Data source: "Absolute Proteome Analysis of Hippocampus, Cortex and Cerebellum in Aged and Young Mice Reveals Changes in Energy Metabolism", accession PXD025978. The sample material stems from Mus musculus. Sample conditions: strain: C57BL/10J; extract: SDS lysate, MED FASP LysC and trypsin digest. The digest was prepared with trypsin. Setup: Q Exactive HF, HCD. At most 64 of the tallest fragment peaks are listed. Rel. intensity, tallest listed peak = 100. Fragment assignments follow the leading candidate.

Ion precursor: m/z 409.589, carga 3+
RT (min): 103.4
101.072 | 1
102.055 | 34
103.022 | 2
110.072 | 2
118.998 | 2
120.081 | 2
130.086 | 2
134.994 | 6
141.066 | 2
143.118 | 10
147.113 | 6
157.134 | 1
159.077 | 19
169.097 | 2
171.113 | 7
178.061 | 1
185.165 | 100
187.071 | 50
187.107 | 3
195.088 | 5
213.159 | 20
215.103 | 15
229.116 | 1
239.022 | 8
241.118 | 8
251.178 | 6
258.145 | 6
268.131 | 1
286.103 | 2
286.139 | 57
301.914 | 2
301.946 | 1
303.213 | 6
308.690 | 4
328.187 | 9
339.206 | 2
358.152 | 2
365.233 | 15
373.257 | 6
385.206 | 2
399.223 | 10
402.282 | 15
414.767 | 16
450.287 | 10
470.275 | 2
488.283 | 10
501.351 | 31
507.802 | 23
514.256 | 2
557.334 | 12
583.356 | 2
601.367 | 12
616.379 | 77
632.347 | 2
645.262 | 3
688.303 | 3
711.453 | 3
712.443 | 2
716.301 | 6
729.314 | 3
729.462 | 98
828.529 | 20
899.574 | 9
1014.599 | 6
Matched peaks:
  130.086 y1-NH3
  143.118 internal-AV-CO
  147.113 y1
  159.077 internal-DA-CO
  171.113 internal-AV
  185.165 a2
  187.071 internal-DA
  187.107 internal-VD-CO
  213.159 b2
  215.103 internal-VD
  229.116 internal-LD
  251.178 y4 2+
  286.139 internal-VDA
  303.213 y2
  308.690 y5 2+
  328.187 b3
  365.233 y6 2+
  385.206 internal-VDAV
  399.223 b4
  402.282 y3
  414.767 y7 2+
  450.287 y8 2+
  470.275 internal-DVVR
  501.351 y4
  507.802 y9 2+
  557.334 y10 2+
  616.379 y5
  711.453 y6-H2O
  712.443 y6-NH3
  729.462 y6
  828.529 y7
  899.574 y8
  1014.599 y9
Best hit: LVDAVLDVVRK (high)
Calculated monoisotopic mass: 1225.7394 Da; Share of listed intensity explained: 83%; Bond coverage: 10 of 10; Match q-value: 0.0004; Taxon: Mus musculus; Neutral mass: 1225.745 Da; Residues the ladder does not order: none